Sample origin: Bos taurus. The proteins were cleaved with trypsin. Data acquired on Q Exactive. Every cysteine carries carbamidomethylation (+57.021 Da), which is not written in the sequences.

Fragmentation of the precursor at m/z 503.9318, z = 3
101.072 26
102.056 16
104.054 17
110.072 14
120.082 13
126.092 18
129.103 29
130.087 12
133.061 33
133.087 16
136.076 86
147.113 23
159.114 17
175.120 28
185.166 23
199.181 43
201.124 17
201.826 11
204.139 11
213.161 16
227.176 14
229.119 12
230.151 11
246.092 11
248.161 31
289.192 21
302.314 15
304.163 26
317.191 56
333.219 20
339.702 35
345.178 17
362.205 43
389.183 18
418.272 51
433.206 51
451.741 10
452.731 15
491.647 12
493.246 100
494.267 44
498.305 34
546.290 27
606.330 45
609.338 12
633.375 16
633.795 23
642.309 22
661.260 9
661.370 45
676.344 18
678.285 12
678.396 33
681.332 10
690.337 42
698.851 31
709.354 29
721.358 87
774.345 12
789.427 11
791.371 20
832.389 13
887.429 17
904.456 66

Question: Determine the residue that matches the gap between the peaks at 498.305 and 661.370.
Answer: Subtraction gives 163.065, which matches the residue mass of tyrosine (Y) (163.063).

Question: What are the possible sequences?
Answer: LLRDYQDLMNTK, 0.99

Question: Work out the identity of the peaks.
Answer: {"Imm-Q": 101.07, "Imm-M": 104.05, "y1-18": 129.10, "y1-17": 130.09, "Imm-Y": 136.08, "y1": 147.11, "a2": 199.18, "int(DL-28)": 201.12, "b2": 227.18, "int(DL)": 229.12, "y2-18": 230.15, "int(MN)": 246.09, "y2": 248.16, "y3-17": 345.18, "y3": 362.21, "b7(2+)": 452.73, "y4": 493.25, "b4": 498.31, "y5": 606.33, "a5": 633.38, "y10-17(2+)": 633.80, "y10(2+)": 642.31, "b5": 661.37, "y11-17(2+)": 690.34, "y11(2+)": 698.85, "y6": 721.36, "b6": 789.43, "y7-17": 832.39, "b7-17": 887.43, "b7": 904.46}

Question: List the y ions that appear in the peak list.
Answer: y1, y2, y3, y4, y5, y6, y10 and y11.